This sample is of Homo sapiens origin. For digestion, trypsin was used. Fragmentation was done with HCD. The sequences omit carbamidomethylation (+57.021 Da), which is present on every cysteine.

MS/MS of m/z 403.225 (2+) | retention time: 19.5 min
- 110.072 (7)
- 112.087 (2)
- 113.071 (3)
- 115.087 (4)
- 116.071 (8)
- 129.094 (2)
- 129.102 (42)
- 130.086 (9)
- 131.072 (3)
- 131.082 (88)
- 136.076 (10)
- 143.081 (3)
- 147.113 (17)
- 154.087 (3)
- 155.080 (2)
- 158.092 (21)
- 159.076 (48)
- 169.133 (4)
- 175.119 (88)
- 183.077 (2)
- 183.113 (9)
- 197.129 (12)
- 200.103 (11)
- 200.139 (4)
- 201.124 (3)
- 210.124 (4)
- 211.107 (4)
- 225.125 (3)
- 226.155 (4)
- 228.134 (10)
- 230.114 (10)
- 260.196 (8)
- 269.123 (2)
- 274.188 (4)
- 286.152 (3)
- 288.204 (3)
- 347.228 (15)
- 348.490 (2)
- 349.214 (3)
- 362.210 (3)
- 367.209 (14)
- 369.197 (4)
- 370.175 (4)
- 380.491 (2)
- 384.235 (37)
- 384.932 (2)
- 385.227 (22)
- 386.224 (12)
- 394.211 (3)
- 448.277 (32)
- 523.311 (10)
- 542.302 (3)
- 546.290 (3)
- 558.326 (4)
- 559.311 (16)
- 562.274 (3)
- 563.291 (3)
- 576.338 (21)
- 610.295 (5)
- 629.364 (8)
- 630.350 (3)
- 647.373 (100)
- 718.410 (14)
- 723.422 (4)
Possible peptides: {"SAAQTSLK": 0.99}
Formula: C33H60N10O13
Calculated monoisotopic mass: 804.4341 Da
Cleavages seen: 7 of 7
Source protein: F-box only protein 5 (FBXO5, Q9UKT4)
Position in protein: 331-338
Species: Homo sapiens
Labelled peaks:
- 647.373: y6+
- 131.082: a2+
- 159.076: b2+
- 129.102: y1-H2O+
- 448.277: y4+
- 576.338: y5+
- 147.113: y1+
- 559.311: y5-NH3+
- 347.228: y3+
- 718.410: y7+
- 200.103: int. AQ
- 230.114: b3+
- 130.086: y1-NH3+
- 183.113: int. SL-H2O
- 260.196: y2+
- 629.364: y6-H2O+
- 558.326: y5-H2O+
- 115.087: int. AA-CO
- 630.350: y6-NH3+
- 201.124: int. SL
- 143.081: int. AA